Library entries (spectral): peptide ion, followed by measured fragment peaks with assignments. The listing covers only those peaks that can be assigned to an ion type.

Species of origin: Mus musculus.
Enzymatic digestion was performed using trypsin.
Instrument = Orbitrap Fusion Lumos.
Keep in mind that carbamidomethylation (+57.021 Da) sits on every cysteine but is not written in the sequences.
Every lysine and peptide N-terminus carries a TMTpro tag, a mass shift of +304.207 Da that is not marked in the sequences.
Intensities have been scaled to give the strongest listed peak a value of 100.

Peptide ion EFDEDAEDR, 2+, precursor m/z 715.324
112.09 | 6% (imm(R-NH3)),
120.08 | 7% (imm(F)),
158.09 | 20% (y1-NH3+),
175.12 | 100% (y1+),
187.07 | 3% (internal DA),
201.09 | 4% (internal AE),
227.07 | 4% (internal DE-H2O),
245.08 | 7% (internal DE),
263.10 | 6% (internal FD),
273.12 | 16% (y2-NH3+),
290.15 | 48% (y2+),
305.21 | 13% (whole tag),
316.11 | 5% (internal EDA),
360.10 | 6% (internal DED),
392.14 | 4% (internal FDE),
406.26 | 6% (a1+),
419.19 | 4% (y3+),
431.14 | 3% (internal DEDA),
434.26 | 27% (b1+),
473.20 | 5% (y4-NH3+),
490.22 | 88% (y4+),
507.17 | 6% (internal FDED),
581.32 | 7% (b2+),
588.23 | 6% (y5-NH3+),
605.25 | 18% (y5+),
696.35 | 19% (b3+),
734.29 | 46% (y6+),
825.39 | 6% (b4+),
849.32 | 4% (y7+),
940.42 | 21% (b5+),
996.39 | 12% (y8+),
1011.45 | 4% (b6+)
Estimated confidence: 99%